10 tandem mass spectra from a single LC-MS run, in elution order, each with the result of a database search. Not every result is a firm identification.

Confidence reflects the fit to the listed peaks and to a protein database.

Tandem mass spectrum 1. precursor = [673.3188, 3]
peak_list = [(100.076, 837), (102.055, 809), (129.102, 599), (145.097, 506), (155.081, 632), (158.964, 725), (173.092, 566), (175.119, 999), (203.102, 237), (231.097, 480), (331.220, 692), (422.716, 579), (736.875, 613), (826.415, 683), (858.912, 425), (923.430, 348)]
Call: ATEEDGSEQKVPEATN(+0.98)RR
Estimated probability: 90%
Chemical formula: C80H132N26O35; Bond coverage: 6 of 17; Taxon: Mus musculus; Order not shown by the fragments: A1-T2, E4-D5, G6-V11, P12-N16
Fragment annotation: y1 (175.119); y2 (331.220); y7^2 (422.716); y13^2 (736.875); y15^2 (858.912); y16^2 (923.430); b2 (173.092); y7-H2O (826.415); b2-H2O (155.081); a2 (145.097); int(TE-CO) (203.102); int(TE) (231.097); imm. E (102.055)

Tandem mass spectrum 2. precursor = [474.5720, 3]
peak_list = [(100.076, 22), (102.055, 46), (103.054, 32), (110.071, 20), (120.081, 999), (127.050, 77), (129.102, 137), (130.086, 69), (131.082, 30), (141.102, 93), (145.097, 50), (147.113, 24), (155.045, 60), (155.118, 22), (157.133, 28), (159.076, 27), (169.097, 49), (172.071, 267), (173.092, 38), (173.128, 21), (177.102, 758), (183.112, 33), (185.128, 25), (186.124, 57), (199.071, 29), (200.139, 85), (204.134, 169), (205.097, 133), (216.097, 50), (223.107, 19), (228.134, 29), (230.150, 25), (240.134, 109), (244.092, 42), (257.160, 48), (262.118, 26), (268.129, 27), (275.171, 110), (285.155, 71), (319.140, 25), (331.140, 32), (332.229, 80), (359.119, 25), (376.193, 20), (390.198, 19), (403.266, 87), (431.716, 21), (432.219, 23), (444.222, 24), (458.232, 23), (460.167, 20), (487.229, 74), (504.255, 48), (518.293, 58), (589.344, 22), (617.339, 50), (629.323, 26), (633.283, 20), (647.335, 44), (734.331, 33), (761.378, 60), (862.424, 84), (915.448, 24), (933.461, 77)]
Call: GFGNIATNEDAK(+57.02)K
Estimated probability: 75%
Close rivals: something else, 25%
Fragment annotation: y1 (147.113); y2 (332.229); y3 (403.266); y4 (518.293); y5 (647.335); y6 (761.378); y7 (862.424); y7^2 (431.716); y8 (933.461); b2 (205.097); b3 (262.118); y1-H2O (129.102); y1-NH3 (130.086); y5-H2O (629.323); y8-H2O (915.448); y8-H2O^2 (458.232); a2 (177.102); int(AT-CO) (145.097); int(IA-CO) (157.133); int(GN) (172.071); int(AT) (173.092); int(IA) (185.128); int(NI-CO) (200.139); int(TN) (216.097); int(NI) (228.134); int(NE) (244.092); int(AK(+57.02)) (257.160); int(GNI) (285.155); int(FGN) (319.140); int(NED) (359.119); int(TNED) (460.167); imm. E (102.055); imm. F (120.081)

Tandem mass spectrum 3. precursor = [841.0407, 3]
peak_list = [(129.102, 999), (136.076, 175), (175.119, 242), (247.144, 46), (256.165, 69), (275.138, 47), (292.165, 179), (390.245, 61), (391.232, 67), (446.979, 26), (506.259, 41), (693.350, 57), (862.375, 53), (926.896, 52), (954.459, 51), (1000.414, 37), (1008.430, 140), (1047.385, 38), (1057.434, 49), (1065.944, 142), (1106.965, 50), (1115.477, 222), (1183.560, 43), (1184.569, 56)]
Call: YKVDYESQSTDTQNFSSESKR with a sodium ion in place of a proton (+21.982 Da); the site is not settled
Estimated probability: 90%
Taxon: Mus musculus
Fragment annotation: y1 (175.119); y3 (390.245); y6 (693.350); y8 (954.459); y10 (1183.560); y15^2 (862.375); y16^2 (926.896); y17^2 (1008.430); y18^2 (1065.944); y19^2 (1115.477); b2 (292.165); b3 (391.232); b4 (506.259); y19-NH3^2 (1106.965); b2-NH3 (275.138); b18-H2O^2 (1057.434); imm. Y (136.076); y10 isotope (1184.569)

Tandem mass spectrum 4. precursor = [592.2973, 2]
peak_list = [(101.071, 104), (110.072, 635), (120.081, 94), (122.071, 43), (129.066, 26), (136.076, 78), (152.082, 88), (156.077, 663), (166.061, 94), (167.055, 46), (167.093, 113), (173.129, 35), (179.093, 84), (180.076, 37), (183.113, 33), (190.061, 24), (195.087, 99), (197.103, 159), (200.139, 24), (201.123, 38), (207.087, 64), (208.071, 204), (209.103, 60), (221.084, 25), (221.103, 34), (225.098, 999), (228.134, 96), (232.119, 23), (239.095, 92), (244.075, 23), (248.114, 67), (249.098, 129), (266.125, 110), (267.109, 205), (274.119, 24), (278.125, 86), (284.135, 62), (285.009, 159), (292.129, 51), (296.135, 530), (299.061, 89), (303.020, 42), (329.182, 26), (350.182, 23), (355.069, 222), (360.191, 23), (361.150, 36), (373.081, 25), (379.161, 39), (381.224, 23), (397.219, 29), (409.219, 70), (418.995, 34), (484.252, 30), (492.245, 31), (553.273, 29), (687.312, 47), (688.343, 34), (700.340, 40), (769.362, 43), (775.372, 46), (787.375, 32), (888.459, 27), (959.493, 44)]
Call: SHALSGFSLQH
Estimated probability: 99%
Chemical formula: C52H78N16O16; Bond coverage: 9 of 10; Taxon: Mus musculus; Order not shown by the fragments: S1-H2
Fragment annotation: y1 (156.077); y2 (284.135); y3 (397.219); y4 (484.252); y6 (688.343); y7 (775.372); y8 (888.459); y9 (959.493); b2 (225.098); b3 (296.135); b4 (409.219); b6 (553.273); b7 (700.340); b8 (787.375); y2-H2O (266.125); y2-NH3 (267.109); b2-H2O (207.087); b3-H2O (278.125); b8-H2O (769.362); a2 (197.103); a4 (381.224); int(LS-CO) (173.129); int(LS-H2O) (183.113); int(LS) (201.123); int(HA) (209.103); int(SGF-H2O) (274.119); int(SGF) (292.129); int(SLQ) (329.182); int(SGFS) (379.161); imm. Q (101.071); imm. H (110.072); imm. F (120.081)

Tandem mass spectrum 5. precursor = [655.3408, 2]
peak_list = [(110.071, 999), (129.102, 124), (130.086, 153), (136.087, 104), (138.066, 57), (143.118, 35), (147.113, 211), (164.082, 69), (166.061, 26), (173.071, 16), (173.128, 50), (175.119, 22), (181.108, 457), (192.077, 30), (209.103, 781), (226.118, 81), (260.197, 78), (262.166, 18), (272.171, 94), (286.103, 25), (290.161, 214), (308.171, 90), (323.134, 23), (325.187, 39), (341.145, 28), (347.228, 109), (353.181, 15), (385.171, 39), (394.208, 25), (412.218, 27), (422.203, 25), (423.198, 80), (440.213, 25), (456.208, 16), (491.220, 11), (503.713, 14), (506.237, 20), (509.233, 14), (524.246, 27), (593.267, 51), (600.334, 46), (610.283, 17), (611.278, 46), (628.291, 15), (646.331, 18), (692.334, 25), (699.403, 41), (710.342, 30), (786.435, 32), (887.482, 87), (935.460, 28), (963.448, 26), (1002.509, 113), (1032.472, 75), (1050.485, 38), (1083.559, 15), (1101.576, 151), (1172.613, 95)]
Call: HAVDTSVN(-17.03)GVSIK
Estimated probability: 70%
Close rivals: something else, 30%
Fragment annotation: y1 (147.113); y2 (260.197); y3 (347.228); y6 (600.334); y7 (699.403); y8 (786.435); y9 (887.482); y10 (1002.509); y11 (1101.576); y12 (1172.613); b2 (209.103); b3 (308.171); b4 (423.198); b5 (524.246); b6 (611.278); b7 (710.342); b10 (963.448); b11 (1050.485); y1-H2O (129.102); y1-NH3 (130.086); y11-H2O (1083.559); b3-H2O (290.161); b5-H2O (506.237); b6-H2O (593.267); b7-H2O (692.334); b11-H2O (1032.472); a2 (181.108); a10 (935.460); prec-H2O^2 (646.331); int(SVN(-17.03)G) (341.145); int(VN(-17.03)GV) (353.181); int(TSVN(-17.03)) (385.171); imm. H (110.071)

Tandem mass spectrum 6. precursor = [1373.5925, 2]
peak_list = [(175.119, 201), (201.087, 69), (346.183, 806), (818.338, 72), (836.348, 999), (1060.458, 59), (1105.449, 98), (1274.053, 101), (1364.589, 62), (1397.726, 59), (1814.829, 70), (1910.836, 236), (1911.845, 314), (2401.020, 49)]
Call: AENPTNPGPGGSGYWRPGN(+0.98)SGSGSDGNR
Estimated probability: 60%
Close rivals: something else, 40%
Fragment annotation: y1 (175.119); y3 (346.183); y9 (836.348); y12 (1105.449); y22^2 (1060.458); b2 (201.087); b19 (1910.836); b25 (2401.020); y9-H2O (818.338); prec-H2O^2 (1364.589); b19 isotope (1911.845)

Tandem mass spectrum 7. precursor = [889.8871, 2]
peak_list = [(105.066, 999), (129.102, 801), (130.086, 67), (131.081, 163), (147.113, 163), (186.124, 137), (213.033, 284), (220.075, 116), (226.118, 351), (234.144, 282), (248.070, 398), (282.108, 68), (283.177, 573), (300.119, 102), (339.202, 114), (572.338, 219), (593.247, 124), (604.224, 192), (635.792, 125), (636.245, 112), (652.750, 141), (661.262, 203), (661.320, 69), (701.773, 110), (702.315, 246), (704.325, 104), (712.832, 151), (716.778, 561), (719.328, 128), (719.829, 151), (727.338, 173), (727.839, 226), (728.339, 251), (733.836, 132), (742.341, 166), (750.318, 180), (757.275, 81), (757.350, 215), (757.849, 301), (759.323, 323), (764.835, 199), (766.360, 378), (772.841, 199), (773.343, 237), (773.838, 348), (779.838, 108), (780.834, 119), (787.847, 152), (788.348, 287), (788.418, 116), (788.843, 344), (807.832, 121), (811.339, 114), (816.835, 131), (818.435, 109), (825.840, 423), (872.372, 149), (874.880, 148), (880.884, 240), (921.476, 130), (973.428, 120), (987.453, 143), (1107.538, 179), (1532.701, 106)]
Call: SC(+57.02)PGKFESEFPQISK plus a calcium ion in place of two protons (+37.947 Da), site not determined
Estimated probability: 90%
Taxon: Mus musculus
Fragment annotation: y1 (147.113); y2 (234.144); y5 (572.338); y8 (973.428); y13^2 (766.360); b2 (248.070); b10^2 (604.224); b11^2 (652.750); b12^2 (716.778); b14^2 (816.835); y1-H2O (129.102); y1-NH3 (130.086); y13-H2O^2 (757.350); y13-NH3^2 (757.849); b14-H2O^2 (807.832); a2 (220.075); prec-H2O^2 (880.884); int(PGK) (283.177); int(PQI) (339.202)

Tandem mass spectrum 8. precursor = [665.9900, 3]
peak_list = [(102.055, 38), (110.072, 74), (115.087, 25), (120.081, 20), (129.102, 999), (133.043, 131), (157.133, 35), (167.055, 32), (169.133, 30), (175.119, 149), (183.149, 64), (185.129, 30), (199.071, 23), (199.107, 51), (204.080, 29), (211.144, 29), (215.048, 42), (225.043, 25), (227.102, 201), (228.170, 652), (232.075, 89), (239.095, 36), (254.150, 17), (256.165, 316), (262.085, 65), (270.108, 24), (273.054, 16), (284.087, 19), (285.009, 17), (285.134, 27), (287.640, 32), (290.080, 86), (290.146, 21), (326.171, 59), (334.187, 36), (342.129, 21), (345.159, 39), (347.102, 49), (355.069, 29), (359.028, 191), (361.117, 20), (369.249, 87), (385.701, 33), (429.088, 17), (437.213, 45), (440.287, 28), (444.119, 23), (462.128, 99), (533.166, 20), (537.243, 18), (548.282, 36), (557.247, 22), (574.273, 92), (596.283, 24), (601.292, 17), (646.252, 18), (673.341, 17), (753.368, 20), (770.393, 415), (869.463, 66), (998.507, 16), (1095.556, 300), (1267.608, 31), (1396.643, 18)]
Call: (+57.02)-VVIAC(+57.02)EGDPEVPVHFDR
Estimated probability: 70%
Close rivals: something else, 30%
Fragment annotation: y1 (175.119); y2 (290.146); y3 (437.213); y4 (574.273); y4^2 (287.640); y5 (673.341); y6 (770.393); y6^2 (385.701); y7 (869.463); y8 (998.507); y9 (1095.556); y9^2 (548.282); y11 (1267.608); y12 (1396.643); b2 (256.165); b3 (369.249); b4 (440.287); y4-NH3 (557.247); y6-NH3 (753.368); a1 (129.102); a2 (228.170); int(IA-CO) (157.133); int(IA) (185.129); int(PE-CO) (199.107); int(AC(+57.02)-CO) (204.080); int(PE) (227.102); int(AC(+57.02)) (232.075); int(C(+57.02)E-CO) (262.085); int(GDP) (270.108); int(HF) (285.134); int(C(+57.02)E) (290.080); int(PEV) (326.171); int(PVH) (334.187); int(DPE) (342.129); int(IAC(+57.02)) (345.159); int(C(+57.02)EG) (347.102); int(AC(+57.02)E) (361.117); int(C(+57.02)EGD) (462.128); int(PVHFD) (596.283); imm. E (102.055); imm. H (110.072); imm. F (120.081); imm. C(cam) (133.043)

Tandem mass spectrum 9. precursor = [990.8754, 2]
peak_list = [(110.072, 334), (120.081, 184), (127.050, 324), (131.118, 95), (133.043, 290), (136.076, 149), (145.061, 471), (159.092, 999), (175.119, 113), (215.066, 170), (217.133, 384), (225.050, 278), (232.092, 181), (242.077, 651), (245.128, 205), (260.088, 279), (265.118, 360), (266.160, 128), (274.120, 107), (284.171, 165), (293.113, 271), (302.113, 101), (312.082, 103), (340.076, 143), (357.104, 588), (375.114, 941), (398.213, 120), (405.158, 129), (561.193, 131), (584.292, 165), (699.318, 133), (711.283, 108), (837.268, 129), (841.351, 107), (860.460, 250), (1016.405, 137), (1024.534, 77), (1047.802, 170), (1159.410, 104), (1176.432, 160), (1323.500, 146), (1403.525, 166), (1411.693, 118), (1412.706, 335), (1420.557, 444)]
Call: (+57.02)-DSDWPFC(+57.02)SDDDWNHK
Estimated probability: 70%
Close rivals: something else, 30%
Fragment annotation: y2 (284.171); y3 (398.213); y4 (584.292); y5 (699.318); y8 (1016.405); y9 (1176.432); y10 (1323.500); y11 (1420.557); b2 (260.088); b3 (375.114); b4 (561.193); y2-H2O (266.160); y9-NH3 (1159.410); y11-NH3 (1403.525); b2-H2O (242.077); b3-H2O (357.104); a1 (145.061); a2 (232.092); int(PF-CO) (217.133); int(PF) (245.128); int(DW-CO) (274.120); int(DW) (302.113); int(PFC(+57.02)) (405.158); imm. H (110.072); imm. F (120.081); imm. C(cam) (133.043); imm. W (159.092)

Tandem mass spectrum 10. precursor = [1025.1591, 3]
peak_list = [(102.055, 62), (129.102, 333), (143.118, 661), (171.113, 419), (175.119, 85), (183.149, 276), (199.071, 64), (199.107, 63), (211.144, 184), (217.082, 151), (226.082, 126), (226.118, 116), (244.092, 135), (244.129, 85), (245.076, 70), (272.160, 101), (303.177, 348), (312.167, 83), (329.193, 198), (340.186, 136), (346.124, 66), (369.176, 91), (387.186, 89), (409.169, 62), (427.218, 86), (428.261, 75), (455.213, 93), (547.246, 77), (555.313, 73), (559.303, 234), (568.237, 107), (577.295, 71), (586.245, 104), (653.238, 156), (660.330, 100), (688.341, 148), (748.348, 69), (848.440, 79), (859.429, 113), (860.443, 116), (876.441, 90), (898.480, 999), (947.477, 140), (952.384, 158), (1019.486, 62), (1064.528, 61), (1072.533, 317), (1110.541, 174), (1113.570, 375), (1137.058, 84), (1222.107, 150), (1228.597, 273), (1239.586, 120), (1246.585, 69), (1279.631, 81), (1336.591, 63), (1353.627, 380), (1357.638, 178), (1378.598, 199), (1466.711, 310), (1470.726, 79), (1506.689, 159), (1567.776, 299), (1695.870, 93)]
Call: GLTDEDGLEPTIDKPLEDSQPLEMVGPR and a sodium ion in place of a proton (+21.982 Da), position not fixed by the fragments
Estimated probability: 90%
Taxon: Mus musculus
Fragment annotation: y1 (175.119); y3 (329.193); y4 (428.261); y5 (559.303); y6 (688.341); y8 (898.480); y10 (1113.570); y11 (1228.597); y12 (1357.638); y13 (1470.726); y14 (1567.776); y15 (1695.870); y15^2 (848.440); y19^2 (1072.533); y20^2 (1137.058); y22^2 (1222.107); y23^2 (1279.631); b2 (171.113); b3 (272.160); b4 (387.186); b13 (1378.598); b14 (1506.689); y3-NH3 (312.167); b4-H2O (369.176); a2 (143.118); prec-NH3^3 (1019.486); int(PL-CO) (183.149); int(TD-H2O) (199.071); int(PT) (199.107); int(PL) (211.144); int(TD) (217.082); int(QP) (226.118); int(DE) (245.076); int(LEP) (340.186); int(TDE) (346.124); int(PLED) (455.213); int(PTID(+21.98)K) (577.295); imm. E (102.055)

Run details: Species: Mus musculus. Recorded for this sample: strain: CD1; material: plasma; extract: heparin-bound fraction; health: normal pancreas. Proteins were digested with trypsin. The data come from Q Exactive.